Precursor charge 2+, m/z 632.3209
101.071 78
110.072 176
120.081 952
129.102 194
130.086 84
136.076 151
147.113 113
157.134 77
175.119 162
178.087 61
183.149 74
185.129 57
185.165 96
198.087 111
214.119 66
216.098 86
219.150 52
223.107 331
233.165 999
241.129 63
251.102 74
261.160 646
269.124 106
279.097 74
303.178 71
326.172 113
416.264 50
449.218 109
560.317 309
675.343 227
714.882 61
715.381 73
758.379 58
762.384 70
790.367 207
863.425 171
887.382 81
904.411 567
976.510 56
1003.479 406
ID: FLVNDDGSLGAR (confidence 0.99)
Modifications: none
Calculated monoisotopic mass: 1262.6255 Da
Share of listed intensity explained: 63%
Bonds covered: 8 of 11
Neutral mass: 1262.627 Da
Order taken from the database: F1-L2, G7-S8, G10-A11
Identified fragments:
101.071 78 ?
110.072 176 ?
120.081 952 imm. F
129.102 194 ?
130.086 84 ?
136.076 151 ?
147.113 113 ?
157.134 77 ?
175.119 162 y1
178.087 61 ?
183.149 74 ?
185.129 57 ?
185.165 96 ?
198.087 111 ?
214.119 66 int. VN
216.098 86 ?
219.150 52 ?
223.107 331 ?
233.165 999 a2
241.129 63 ?
251.102 74 ?
261.160 646 b2
269.124 106 ?
279.097 74 ?
303.178 71 y3
326.172 113 ?
416.264 50 y4
449.218 109 ?
560.317 309 y6
675.343 227 y7
714.882 61 ?
715.381 73 ?
758.379 58 ?
762.384 70 ?
790.367 207 y8
863.425 171 ?
887.382 81 y9-NH3
904.411 567 y9
976.510 56 ?
1003.479 406 y10
Probably mixed in: AGSALTAEIGNMK [z=2] - 147.11 (y1), 216.10 (b3), 449.22 (y4), 762.38 (y7), 863.43 (y8), 976.51 (y9)

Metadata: For digestion, trypsin was used. Mass spectrometer used: Q Exactive.